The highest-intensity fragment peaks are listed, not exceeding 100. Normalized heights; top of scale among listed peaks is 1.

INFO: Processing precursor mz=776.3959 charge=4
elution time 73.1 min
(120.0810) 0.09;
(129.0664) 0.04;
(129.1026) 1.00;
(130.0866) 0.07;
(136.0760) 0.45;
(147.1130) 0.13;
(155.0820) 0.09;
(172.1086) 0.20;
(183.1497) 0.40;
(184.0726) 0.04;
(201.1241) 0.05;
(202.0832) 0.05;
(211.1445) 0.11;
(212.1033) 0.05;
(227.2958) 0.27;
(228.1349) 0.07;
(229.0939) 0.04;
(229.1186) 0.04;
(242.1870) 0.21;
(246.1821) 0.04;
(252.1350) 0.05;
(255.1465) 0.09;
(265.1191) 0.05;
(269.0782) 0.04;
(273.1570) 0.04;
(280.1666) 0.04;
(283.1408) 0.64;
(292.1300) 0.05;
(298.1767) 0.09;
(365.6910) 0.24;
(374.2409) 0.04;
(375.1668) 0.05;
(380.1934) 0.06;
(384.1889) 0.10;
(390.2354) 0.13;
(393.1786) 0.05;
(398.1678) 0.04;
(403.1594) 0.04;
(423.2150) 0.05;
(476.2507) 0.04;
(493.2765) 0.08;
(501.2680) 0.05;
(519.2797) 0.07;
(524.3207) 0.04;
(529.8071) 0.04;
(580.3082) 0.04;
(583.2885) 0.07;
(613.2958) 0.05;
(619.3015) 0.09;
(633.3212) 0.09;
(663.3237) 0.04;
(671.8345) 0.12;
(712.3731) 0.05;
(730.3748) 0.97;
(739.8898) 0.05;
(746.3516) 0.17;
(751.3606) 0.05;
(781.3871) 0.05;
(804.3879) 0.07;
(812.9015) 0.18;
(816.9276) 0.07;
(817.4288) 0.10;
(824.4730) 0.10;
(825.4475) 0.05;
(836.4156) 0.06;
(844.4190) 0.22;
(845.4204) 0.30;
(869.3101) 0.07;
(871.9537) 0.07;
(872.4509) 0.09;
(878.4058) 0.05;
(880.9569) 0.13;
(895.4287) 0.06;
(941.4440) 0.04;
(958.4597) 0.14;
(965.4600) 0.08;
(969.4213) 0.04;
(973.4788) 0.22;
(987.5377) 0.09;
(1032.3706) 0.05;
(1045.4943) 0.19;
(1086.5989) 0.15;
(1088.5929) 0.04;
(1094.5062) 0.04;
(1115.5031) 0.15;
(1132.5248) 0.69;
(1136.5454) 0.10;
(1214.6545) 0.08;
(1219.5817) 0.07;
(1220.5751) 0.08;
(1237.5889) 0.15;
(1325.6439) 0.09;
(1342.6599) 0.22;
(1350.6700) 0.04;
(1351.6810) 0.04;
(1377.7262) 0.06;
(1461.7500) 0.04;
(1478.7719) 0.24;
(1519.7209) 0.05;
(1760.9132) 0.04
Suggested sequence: LKPPGPYAYVQYTPGQPISSNNPNEGSVK
Assignment confidence: secure
Molecular formula: C140H212N36O44; Calculated monoisotopic mass: 3101.5458 Da; Error: +2.8 ppm; Intensity explained: 75%; Order taken from the database: L1-K2, P3-A8, P14-G15, P17-I18, G26-S27
Matched peaks:
m/z 129.1026: y1-H2O
m/z 130.0866: y1-NH3
m/z 136.0760: immonium Y
m/z 147.1130: y1
m/z 155.0820: internal-PG
m/z 183.1497: internal-PI-CO
m/z 184.0726: internal-SN-H2O
m/z 201.1241: internal-IS
m/z 202.0832: internal-SN
m/z 211.1445: internal-PI
m/z 212.1033: internal-NP
m/z 228.1349: internal-VQ
m/z 229.0939: internal-NN
m/z 242.1870: b2
m/z 246.1821: y2
m/z 252.1350: internal-PPG
m/z 265.1191: internal-YT
m/z 280.1666: internal-PIS-H2O
m/z 283.1408: internal-PGQ
m/z 292.1300: internal-QY
m/z 298.1767: internal-PIS
m/z 365.6910: y7^2+
m/z 375.1668: internal-QYT-H2O
m/z 380.1934: internal-PGQP
m/z 384.1889: internal-TPGQ
m/z 390.2354: y4
m/z 393.1786: internal-QYT
m/z 398.1678: internal-PNEG
m/z 403.1594: internal-SSNN
m/z 493.2765: internal-PGQPI
m/z 501.2680: y5-H2O
m/z 519.2797: y5
m/z 580.3082: internal-PGQPIS
m/z 583.2885: internal-PPGPYA
m/z 613.2958: internal-PISSNN
m/z 633.3212: y6
m/z 663.3237: y13-NH3^2+
m/z 671.8345: y13^2+
m/z 730.3748: y7
m/z 739.8898: b13^2+
m/z 804.3879: y16-NH3^2+
m/z 812.9015: y16^2+
m/z 816.9276: b15^2+
m/z 817.4288: b15^2+ iso1
m/z 824.4730: b8
m/z 844.4190: y8
m/z 871.9537: b16-H2O^2+
m/z 872.4509: b16-NH3^2+
m/z 880.9569: b16^2+
m/z 958.4597: y9
m/z 987.5377: b9
m/z 1045.4943: y10
m/z 1086.5989: b10
m/z 1115.5031: y11-NH3
m/z 1132.5248: y11
m/z 1214.6545: b11
m/z 1325.6439: y13-NH3
m/z 1342.6599: y13
m/z 1377.7262: b12
m/z 1461.7500: b13-NH3
m/z 1478.7719: b13
m/z 1760.9132: b16

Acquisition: The sample is from Arabidopsis thaliana. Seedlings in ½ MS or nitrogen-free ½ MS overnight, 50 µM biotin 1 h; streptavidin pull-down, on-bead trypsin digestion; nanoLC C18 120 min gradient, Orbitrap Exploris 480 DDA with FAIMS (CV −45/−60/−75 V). Peptides were produced with trypsin as the protease. Setup: Orbitrap Exploris 480, HCD.